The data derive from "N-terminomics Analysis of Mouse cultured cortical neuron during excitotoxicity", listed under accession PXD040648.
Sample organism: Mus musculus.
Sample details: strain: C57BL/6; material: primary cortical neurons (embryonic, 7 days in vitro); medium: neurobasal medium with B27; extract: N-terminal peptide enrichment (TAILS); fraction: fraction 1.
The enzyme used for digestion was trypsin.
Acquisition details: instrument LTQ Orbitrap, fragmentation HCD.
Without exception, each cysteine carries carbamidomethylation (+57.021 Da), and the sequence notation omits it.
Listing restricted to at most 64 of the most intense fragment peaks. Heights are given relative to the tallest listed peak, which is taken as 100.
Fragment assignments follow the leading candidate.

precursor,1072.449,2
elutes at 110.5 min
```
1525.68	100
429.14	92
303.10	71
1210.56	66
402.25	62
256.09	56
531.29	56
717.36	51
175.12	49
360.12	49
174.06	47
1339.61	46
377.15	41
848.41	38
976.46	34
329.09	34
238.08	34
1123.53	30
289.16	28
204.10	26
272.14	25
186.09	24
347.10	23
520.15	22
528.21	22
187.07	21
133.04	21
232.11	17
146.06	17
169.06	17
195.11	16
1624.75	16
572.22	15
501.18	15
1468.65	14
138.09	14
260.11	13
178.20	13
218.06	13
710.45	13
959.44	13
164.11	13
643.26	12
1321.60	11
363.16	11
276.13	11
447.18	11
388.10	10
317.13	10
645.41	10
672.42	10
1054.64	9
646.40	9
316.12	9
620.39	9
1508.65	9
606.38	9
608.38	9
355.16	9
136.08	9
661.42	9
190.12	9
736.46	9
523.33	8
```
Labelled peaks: 175.12 y1 +R | 289.16 y2 +N | 402.25 y3 +L | 531.29 y4 +E | 717.36 y5 +W | 848.41 y6 +M | 976.46 y7 +Q | 1123.53 y8 +F | 1210.56 y9 +S | 1339.61 y10 +E | 1468.65 y11 +E | 1525.68 y12 +G | 1624.75 y13 +V | 174.06 b1 +[Acetyl]-M | 303.10 b2 +E | 360.12 b3 +G | 520.15 b4 +C | 272.14 y2-NH3 | 959.44 y7-NH3 | 1321.60 y10-H2O | 1508.65 y12-NH3 | 146.06 a1 | 169.06 int. EG-H2O | 187.07 int. EG | 218.06 int. GC | 232.11 int. CV-CO | 260.11 int. CV | 276.13 int. FQ | 317.13 int. GCV | 329.09 int. EGC-H2O | 347.10 int. EGC | 363.16 int. SFQ | 133.04 immonium C(cam)
Assignment: [Acetyl]-MEGCVGEESFQMWELNR (confidence 99%)
Modified residues: acetylation on the N-terminus
Elemental formula: C90H134N24O31S3
Monoisotopic mass: 2142.8809 Da
Matched intensity: 65%
Bonds covered: 16 of 16
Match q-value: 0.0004
Source protein: Nestin (Nes, Q6P5H2)
Residues: 1-17
Taxon: Mus musculus
Stretches of unproven order: none